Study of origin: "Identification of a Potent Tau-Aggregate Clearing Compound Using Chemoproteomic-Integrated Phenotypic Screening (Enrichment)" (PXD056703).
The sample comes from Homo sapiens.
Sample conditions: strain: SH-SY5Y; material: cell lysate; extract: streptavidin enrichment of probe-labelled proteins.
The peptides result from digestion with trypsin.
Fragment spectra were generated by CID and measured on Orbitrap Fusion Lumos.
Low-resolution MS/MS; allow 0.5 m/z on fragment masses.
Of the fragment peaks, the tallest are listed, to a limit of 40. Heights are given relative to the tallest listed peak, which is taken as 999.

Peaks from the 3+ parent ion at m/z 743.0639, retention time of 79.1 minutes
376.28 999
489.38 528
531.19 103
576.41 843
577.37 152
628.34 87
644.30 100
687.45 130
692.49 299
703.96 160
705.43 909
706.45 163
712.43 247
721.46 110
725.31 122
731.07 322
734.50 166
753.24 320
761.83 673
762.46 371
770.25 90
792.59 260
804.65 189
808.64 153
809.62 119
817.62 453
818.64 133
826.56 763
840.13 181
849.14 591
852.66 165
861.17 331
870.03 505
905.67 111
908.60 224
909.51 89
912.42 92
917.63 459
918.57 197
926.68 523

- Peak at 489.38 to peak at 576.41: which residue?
  Observed 87.03, residue mass 87.03, matched to serine (S).

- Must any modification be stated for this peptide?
  Yes, specifically a TMT 6/10/11-plex tag on K18.

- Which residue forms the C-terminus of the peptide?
  The residue is lysine (K).

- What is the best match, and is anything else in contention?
  SSENILTVHEQANVESLK(tmt)
Match confidence: very strong, 99%

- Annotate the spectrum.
    376.28 y1
  705.43 y4
  576.41 y3
  826.56 b15++
  761.83 b14++
  849.14 y13++
  489.38 y2
  926.68 b17++
  870.03 b16++
  917.63 b17-H2O++
  692.49 y10++
  792.59 y12++
  712.43 b13++
  918.57 y6
  804.65 y5
  840.13 y13-H2O++
  706.45 y4 isotope
  577.37 y3 isotope
  687.45 y4-H2O
  905.67 y14++
  531.19 b5
  644.30 b6

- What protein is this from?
  Deoxynucleotidyltransferase terminal-interacting protein 2 (DNTTIP2, Q5QJE6), residues 273 to 290.

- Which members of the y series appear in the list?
  y1, y2, y3, y4, y5, y6, y10, y12, y13 and y14.

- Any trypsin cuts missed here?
  Missed cleavages: none.

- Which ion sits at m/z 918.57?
  m/z: 918.57 | Ion: y6 | Description: the last 6 residues (NVESLK), charge 1+